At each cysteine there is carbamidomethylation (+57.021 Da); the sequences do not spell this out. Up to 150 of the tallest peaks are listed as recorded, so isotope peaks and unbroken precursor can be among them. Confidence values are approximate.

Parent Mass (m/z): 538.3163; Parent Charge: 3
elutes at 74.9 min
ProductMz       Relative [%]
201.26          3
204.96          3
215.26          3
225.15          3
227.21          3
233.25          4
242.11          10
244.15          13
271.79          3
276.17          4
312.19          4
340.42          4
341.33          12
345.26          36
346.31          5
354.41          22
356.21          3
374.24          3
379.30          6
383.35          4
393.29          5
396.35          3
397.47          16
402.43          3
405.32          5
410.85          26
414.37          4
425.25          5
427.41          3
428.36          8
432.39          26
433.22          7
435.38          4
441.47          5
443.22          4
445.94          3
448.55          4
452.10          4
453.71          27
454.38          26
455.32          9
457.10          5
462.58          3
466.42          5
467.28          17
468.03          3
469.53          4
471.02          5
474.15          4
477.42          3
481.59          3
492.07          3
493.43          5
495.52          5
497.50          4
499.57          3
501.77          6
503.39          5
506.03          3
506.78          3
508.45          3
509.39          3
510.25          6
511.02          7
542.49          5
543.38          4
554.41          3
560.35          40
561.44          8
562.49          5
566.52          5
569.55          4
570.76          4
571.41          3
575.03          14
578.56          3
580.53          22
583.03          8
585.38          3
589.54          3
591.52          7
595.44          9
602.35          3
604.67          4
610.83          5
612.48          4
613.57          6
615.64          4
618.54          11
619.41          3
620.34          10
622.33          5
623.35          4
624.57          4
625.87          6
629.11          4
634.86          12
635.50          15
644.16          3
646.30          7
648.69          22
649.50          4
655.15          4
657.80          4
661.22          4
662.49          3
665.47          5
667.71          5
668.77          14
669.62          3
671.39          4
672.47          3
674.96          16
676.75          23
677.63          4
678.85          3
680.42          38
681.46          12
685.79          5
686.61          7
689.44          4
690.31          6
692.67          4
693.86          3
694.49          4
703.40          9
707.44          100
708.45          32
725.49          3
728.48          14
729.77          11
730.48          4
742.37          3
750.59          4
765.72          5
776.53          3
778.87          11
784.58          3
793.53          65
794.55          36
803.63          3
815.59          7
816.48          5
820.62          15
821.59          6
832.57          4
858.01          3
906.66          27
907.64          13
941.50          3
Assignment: LQVLPELLFQSTPK (confident)
Mods: none; Formula: C76H125N17O21; Monoisotopic mass: 1611.9236 Da; Share of listed intensity explained: 52%; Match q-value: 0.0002; Measured neutral mass: 1611.927 Da; Stretches of unproven order: L1-Q2, P5-E6, P13-K14
Marked peaks: 242.11 (b2+) | 244.15 (y2+) | 341.33 (b3+) | 345.26 (y3+) | 354.41 (y6++) | 397.47 (b7++) | 410.85 (y7++) | 432.39 (y4+) | 433.22 (y4+ isotope) | 453.71 (b8++) | 454.38 (b4+) | 455.32 (b4+ isotope) | 467.28 (y8++) | 560.35 (y5+) | 561.44 (y5+ isotope) | 580.53 (y10++) | 634.86 (b11++) | 680.42 (b6+) | 681.46 (b6+ isotope) | 707.44 (y6+) | 708.45 (y6+ isotope) | 793.53 (b7+) | 794.55 (b7+ isotope) | 820.62 (y7+) | 821.59 (y7+ isotope) | 906.66 (b8+) | 907.64 (b8+ isotope)

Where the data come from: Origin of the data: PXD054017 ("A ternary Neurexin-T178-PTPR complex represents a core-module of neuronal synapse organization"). Species listed for the study: Mus musculus and Rattus norvegicus. Experimental condition: material: brain membrane fraction; treatment: affinity purification with anti-NRX1-3; method: Orbitrap Elite, CID top10. Peptides were produced with trypsin as the protease. The peptide ions were fragmented by CID. MS2 resolution: low (0.5 m/z tolerance).